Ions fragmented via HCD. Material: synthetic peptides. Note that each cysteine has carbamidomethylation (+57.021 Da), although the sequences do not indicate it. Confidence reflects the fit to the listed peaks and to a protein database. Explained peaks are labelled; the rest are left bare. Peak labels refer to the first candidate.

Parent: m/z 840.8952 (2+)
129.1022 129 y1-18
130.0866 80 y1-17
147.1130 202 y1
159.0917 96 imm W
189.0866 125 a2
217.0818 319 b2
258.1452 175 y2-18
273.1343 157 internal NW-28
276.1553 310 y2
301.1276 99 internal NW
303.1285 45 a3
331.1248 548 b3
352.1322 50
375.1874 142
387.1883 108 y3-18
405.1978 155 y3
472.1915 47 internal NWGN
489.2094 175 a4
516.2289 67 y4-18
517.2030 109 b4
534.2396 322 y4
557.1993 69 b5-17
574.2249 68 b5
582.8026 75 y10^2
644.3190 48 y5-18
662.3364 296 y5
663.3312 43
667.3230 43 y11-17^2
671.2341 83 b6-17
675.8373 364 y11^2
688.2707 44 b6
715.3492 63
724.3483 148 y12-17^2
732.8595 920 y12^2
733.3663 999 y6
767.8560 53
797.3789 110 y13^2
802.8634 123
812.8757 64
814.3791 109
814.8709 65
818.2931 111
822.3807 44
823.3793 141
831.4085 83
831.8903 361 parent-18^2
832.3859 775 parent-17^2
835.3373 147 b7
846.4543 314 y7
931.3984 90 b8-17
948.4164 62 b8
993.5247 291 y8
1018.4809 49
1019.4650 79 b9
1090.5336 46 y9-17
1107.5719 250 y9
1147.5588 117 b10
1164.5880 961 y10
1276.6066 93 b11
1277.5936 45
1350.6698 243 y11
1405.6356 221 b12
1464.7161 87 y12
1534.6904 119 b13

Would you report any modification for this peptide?
No, there is none to report.

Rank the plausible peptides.
SENWGNFIAKEEEK
Certainty: 99%
Not ruled out: none close

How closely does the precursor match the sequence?
We calculate m/z 840.8968, so the error is -1.9 ppm.

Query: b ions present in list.
b2, b3, b4, b5, b6, b7, b8, b9, b10, b11, b12 and b13.

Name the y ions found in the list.
y1, y2, y3, y4, y5, y6, y7, y8, y9, y10, y11, y12 and y13.

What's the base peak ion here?
Peak at m/z 733.3663, assigned y6: the last 6 residues (AKEEEK), charge 1+.